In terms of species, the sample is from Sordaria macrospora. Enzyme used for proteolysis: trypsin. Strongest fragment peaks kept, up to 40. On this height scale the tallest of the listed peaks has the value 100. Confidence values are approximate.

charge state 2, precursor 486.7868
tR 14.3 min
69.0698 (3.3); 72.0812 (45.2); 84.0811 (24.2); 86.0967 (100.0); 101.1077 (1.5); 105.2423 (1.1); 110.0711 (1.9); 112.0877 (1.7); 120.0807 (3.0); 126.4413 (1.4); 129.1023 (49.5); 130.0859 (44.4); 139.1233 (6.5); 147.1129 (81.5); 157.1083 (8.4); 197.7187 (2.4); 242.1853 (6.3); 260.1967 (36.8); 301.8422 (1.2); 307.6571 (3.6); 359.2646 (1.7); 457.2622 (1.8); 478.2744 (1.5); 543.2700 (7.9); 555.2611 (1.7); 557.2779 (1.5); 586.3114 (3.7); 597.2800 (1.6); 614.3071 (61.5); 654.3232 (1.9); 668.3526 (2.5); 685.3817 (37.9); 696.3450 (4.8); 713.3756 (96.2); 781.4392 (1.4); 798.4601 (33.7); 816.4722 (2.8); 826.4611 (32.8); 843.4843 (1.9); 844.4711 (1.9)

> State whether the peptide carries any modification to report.
No reportable modification.

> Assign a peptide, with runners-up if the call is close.
RPSMAAVIK - almost certain, 99%

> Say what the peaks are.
{"86.0967": "imm. L/I", "713.3756": "b7", "147.1129": "y1", "614.3071": "b6", "129.1023": "y1-H2O", "72.0812": "imm. V", "130.0859": "y1-NH3", "685.3817": "a7", "260.1967": "y2", "798.4601": "y8-H2O", "826.4611": "b8", "84.0811": "imm. K-NH3", "543.2700": "b5", "242.1853": "y2-H2O", "696.3450": "b7-NH3", "586.3114": "a6", "307.6571": "b6^2", "359.2646": "y3", "112.0877": "imm. R-NH3", "597.2800": "b6-NH3", "557.2779": "PSMAAV internal", "101.1077": "imm. K", "478.2744": "prec-NH3^2"}